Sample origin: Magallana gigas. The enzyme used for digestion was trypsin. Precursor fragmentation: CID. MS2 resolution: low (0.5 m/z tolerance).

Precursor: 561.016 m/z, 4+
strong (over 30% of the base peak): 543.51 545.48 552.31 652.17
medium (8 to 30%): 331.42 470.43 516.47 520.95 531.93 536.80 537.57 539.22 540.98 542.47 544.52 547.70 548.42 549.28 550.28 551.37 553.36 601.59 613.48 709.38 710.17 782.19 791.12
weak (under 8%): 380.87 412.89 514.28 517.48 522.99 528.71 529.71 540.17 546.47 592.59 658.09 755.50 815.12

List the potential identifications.
IRDEM(ox)M(diox)DTETEKTPLQQK
Reliability: fairly confident
Other contenders: none

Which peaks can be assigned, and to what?
b5++ = 331.42, b7++ = 470.43, b4 = 514.28, y4 = 516.47, b8++ = 520.95, y9++ = 536.80, b13+++ = 543.51, y10++ = 601.59, y5 = 613.48, y11++ = 652.17, y16+++ = 658.09, y12++ = 709.38, y17+++ = 710.17, b12-H2O++ = 755.50, y13++ = 791.12, b13++ = 815.12

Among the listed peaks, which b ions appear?
b4, b5, b7, b8 and b13.

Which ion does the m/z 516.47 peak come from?
m/z 516.47 is assigned as y4, that is, the last 4 residues (LQQK), charge 1+.

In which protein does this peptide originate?
Calcium-transporting ATPase (A0A8W8KGA5), residues 235 to 252; the same sequence is also encoded elsewhere (other genes: 4).